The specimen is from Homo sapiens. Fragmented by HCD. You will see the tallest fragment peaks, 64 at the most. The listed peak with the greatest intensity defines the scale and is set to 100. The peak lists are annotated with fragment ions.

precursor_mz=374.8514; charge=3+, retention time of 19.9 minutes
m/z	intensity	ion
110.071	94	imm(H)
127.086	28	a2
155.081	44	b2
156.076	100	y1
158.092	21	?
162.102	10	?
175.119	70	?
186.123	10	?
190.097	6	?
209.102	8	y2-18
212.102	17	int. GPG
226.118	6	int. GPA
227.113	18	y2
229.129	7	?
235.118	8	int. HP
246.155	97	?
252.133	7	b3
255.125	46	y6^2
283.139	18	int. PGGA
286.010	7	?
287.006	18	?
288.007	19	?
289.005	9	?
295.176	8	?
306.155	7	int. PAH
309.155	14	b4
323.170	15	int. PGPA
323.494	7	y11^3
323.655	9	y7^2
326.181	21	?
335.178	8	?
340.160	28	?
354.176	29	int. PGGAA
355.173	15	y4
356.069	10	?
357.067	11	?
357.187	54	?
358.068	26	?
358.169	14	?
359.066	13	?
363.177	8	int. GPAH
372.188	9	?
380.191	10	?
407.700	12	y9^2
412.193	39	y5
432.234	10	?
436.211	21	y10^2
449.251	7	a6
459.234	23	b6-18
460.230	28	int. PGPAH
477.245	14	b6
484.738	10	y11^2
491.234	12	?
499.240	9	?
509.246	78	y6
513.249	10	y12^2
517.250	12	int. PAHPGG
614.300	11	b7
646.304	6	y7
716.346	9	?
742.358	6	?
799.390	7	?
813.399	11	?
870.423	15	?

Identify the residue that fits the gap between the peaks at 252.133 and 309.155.
The spacing comes out at 57.022. That corresponds to glycine (G), residue mass 57.021.

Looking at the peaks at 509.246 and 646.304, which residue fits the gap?
The gap equals 137.058 and corresponds to histidine (H), which has a residue mass of 137.059.

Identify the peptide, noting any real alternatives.
PGPGPAHPGGAAH, 99%